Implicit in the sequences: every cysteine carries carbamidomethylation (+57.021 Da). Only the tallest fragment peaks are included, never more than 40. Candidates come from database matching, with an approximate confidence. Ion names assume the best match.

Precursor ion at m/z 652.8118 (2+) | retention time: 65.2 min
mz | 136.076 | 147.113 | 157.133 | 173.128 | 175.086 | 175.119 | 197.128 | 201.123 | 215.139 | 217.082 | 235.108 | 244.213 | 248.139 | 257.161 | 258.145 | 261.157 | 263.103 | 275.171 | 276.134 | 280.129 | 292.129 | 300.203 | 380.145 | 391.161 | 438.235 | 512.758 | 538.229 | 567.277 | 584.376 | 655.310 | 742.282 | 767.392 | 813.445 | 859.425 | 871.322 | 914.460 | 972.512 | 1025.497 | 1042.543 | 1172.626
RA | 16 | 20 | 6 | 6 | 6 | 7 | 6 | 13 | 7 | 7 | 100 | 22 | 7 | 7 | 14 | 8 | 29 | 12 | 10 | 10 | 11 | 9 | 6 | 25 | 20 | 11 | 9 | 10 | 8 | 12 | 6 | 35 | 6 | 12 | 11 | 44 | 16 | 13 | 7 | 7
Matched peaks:
| m/z | ion |
|---|---|
| 147.113 | y1 |
| 275.171 | y2 |
| 438.235 | y3 |
| 567.277 | y4 |
| 767.392 | y6 |
| 914.460 | y7 |
| 263.103 | b2 |
| 391.161 | b3 |
| 538.229 | b4 |
| 257.161 | y2-H2O |
| 258.145 | y2-NH3 |
| 1025.497 | y8-NH3 |
| 512.758 | y8-H2O^2 |
| 235.108 | a2 |
| 173.128 | internal-IS-CO |
| 201.123 | internal-IS |
| 217.082 | internal-SE |
| 248.139 | internal-FQ-CO |
| 276.134 | internal-FQ |
| 292.129 | internal-YQ |
| 380.145 | internal-SEY |
| 136.076 | Imm-Y |
Peptide call: DFQFISEYQK
Assignment confidence: very strong, 99%
Modifications: none
Calculated monoisotopic mass: 1303.6085 Da
Mass error: +0.4 ppm
Explained intensity: 72%
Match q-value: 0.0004
Protein: UTP--glucose-1-phosphate uridylyltransferase (EHI_000440, C4LZ95)
Position in protein: 409-418
Taxon: Entamoeba histolytica
Measured neutral mass: 1303.609 Da
Order not shown by the fragments: D1-F2, I5-S6
Probable second peptide in the scan: CSHELDELGVDNPLLNK, 3+, precursor 651.65. Ions: y2 261.157, y5 584.376, b6 742.282, y7 813.445, b7 871.322

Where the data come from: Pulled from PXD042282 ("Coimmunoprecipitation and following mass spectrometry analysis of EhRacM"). The analysed material came from Entamoeba histolytica HM-1:IMSS. Experimental condition: strain: HM-1:IMSS; material: trophozoites; genotype: empty vector (pEhEx-HA mock); treatment: DSP crosslinking; medium: BIS medium; extract: anti-HA co-immunoprecipitation eluate. Proteolysis was carried out with trypsin. The instrument in this experiment was Orbitrap Fusion Lumos.